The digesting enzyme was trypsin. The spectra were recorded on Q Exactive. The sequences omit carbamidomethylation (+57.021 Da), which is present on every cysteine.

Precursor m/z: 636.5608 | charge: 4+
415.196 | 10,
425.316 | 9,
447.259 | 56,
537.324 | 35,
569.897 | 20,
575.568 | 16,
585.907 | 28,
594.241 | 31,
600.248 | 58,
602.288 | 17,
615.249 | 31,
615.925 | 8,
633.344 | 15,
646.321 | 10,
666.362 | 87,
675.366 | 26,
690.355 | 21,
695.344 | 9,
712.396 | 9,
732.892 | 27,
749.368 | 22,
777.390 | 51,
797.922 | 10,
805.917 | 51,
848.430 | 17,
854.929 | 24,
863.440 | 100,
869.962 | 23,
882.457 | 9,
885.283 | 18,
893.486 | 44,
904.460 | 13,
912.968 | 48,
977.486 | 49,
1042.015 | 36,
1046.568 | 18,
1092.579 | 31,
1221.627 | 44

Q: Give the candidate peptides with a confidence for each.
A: ESMLEEVDFNKEAQNIESFKR
Match probability: 99%

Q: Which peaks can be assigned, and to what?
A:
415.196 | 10 [unassigned],
425.316 | 9 [unassigned],
447.259 | 56 [unassigned],
537.324 | 35 [y4],
569.897 | 20 [unassigned],
575.568 | 16 [unassigned],
585.907 | 28 [unassigned],
594.241 | 31 [unassigned],
600.248 | 58 [unassigned],
602.288 | 17 [unassigned],
615.249 | 31 [unassigned],
615.925 | 8 [unassigned],
633.344 | 15 [unassigned],
646.321 | 10 [unassigned],
666.362 | 87 [y5],
675.366 | 26 [y11++],
690.355 | 21 [unassigned],
695.344 | 9 [unassigned],
712.396 | 9 [unassigned],
732.892 | 27 [unassigned],
749.368 | 22 [unassigned],
777.390 | 51 [unassigned],
797.922 | 10 [unassigned],
805.917 | 51 [y13++],
848.430 | 17 [unassigned],
854.929 | 24 [y14-NH3++],
863.440 | 100 [y14++],
869.962 | 23 [unassigned],
882.457 | 9 [unassigned],
885.283 | 18 [unassigned],
893.486 | 44 [y7],
904.460 | 13 [y15-NH3++],
912.968 | 48 [y15++],
977.486 | 49 [y16++],
1042.015 | 36 [y17++],
1046.568 | 18 [unassigned],
1092.579 | 31 [y9],
1221.627 | 44 [y10]

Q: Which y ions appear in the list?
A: y4, y5, y7, y9, y10, y11, y13, y14, y15, y16 and y17.

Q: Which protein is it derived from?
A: Uncharacterized aarF domain-containing protein kinase At5g05200, chloroplastic (At5g05200, Q9ASX5), residues 269 to 289; it is shared, with other genes numbering 1.